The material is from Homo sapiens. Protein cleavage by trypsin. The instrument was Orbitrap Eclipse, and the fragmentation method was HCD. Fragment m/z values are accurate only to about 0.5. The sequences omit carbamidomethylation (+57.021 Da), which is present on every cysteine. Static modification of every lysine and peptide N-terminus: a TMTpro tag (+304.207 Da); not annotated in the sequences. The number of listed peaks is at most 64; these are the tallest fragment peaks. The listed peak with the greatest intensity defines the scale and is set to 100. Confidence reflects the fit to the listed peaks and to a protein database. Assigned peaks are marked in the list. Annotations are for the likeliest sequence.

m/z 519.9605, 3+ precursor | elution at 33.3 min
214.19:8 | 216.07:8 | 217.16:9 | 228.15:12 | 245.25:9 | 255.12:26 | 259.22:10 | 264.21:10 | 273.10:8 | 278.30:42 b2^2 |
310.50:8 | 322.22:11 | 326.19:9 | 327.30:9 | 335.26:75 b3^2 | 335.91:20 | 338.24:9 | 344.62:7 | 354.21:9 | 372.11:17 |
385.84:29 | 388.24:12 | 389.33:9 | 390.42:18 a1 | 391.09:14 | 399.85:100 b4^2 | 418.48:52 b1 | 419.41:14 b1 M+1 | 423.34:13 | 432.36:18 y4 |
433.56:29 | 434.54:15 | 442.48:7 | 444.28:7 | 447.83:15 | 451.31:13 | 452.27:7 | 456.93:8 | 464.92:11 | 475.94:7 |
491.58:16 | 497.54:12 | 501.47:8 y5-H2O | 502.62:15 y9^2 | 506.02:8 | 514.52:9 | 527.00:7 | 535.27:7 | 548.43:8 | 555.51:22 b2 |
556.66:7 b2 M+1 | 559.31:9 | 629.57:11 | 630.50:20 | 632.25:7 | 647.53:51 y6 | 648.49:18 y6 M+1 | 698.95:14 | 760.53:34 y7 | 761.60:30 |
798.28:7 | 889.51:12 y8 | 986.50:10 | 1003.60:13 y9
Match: LHNELQSGSLR (confidence 98%)
Modifications: only the fixed ones
Error: +0.1 ppm
Intensity explained: 47%
Cleavages seen: 6 of 10
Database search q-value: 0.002
Protein match: RRP12-like protein (RRP12, Q5JTH9)
Residues: 58-68
Precursor neutral mass: 1556.860 Da